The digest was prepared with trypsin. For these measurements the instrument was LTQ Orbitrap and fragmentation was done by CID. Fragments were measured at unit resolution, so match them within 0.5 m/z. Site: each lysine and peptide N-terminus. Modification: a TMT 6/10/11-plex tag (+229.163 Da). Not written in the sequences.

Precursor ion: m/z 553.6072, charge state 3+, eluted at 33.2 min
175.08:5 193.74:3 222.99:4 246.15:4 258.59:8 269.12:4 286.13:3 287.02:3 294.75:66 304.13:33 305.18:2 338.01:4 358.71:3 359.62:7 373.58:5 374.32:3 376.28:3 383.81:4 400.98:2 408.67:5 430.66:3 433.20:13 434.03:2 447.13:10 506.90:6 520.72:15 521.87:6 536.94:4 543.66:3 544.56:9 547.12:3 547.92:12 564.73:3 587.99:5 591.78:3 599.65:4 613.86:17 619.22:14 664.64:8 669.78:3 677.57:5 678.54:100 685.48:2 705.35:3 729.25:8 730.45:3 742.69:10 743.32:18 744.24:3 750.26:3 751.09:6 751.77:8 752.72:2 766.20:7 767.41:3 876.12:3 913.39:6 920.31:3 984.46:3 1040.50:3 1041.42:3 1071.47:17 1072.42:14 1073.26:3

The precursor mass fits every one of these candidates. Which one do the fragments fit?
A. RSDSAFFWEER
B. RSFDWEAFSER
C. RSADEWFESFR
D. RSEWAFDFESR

Answer: A, RSDSAFFWEER. For the b and y ions, the match counts are 20 for A, 7 for B, 6 for C and 5 for D.

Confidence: 99%
Peak annotations:
  175.08 y1+
  286.13 y2-H2O+
  294.75 b3++
  304.13 y2+
  383.81 y5++
  433.20 y3+
  434.03 y3+ iso1
  447.13 b6++
  520.72 b7++
  547.92 precursor-H2O+++
  613.86 b8++
  619.22 y4+
  678.54 b9++
  743.32 b10++
  913.39 y6+
  984.46 y7+
  1040.50 b7+
  1071.47 y8+
  1072.42 y8+ iso1